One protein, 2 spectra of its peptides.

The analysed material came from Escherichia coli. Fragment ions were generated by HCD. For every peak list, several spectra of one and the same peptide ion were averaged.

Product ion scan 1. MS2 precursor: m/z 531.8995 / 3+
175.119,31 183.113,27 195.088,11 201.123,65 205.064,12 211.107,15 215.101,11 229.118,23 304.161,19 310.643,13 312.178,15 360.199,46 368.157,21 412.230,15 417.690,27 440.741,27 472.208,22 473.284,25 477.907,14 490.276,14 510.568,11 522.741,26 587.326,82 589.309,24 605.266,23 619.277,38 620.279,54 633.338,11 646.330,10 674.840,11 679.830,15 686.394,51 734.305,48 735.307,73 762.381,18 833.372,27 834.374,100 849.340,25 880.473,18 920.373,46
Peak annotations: 175.119 y1, 205.064 b2, 360.199 y4, 412.230 y8(2+), 440.741 y9(2+), 473.284 y5, 490.276 y10(2+), 510.568 prec-CH4SO(3+), 587.326 y6, 589.309 y12-H3PO4(2+), 646.330 y13-H3PO4(2+), 674.840 y14-H3PO4(2+), 686.394 y7, 880.473 y9
What it could be: {"M[Oxidation]GNS[Phospho]EVGHVNLGAGR": "very high"}

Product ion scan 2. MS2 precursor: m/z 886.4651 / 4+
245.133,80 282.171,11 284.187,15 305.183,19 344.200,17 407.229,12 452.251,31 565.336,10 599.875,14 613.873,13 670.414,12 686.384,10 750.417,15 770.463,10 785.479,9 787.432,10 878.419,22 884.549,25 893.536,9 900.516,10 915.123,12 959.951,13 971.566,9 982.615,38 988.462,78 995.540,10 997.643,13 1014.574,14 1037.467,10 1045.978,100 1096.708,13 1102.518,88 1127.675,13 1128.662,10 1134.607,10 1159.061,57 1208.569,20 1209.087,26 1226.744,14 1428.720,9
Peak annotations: 245.133 b2, 305.183 y3, 344.200 b3, 452.251 y4, 565.336 y5, 613.873 b11(2+), 670.414 b12(2+), 750.417 y7, 878.419 y15(2+), 959.951 y16(2+), 988.462 y17(2+), 1037.467 y18-NH3(2+), 1045.978 y18(2+), 1102.518 y19(2+), 1127.675 b10, 1128.662 b10 iso1, 1159.061 y20(2+), 1226.744 b11, 1428.720 y25(2+)
What it could be: {"MLVSKKPMVLVILDGYGYREEQQDNAIFSAK": "very high"}

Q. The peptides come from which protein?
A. 2,3-bisphosphoglycerate-independent phosphoglycerate mutase (gpmI, P37689).

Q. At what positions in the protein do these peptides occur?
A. MLVSKKPMVLVILDGYGYREEQQDNAIFSAK (1-31), MGNSEVGHVNLGAGR (61-75).

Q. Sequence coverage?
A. 9% coverage, from 46 of 514 residues.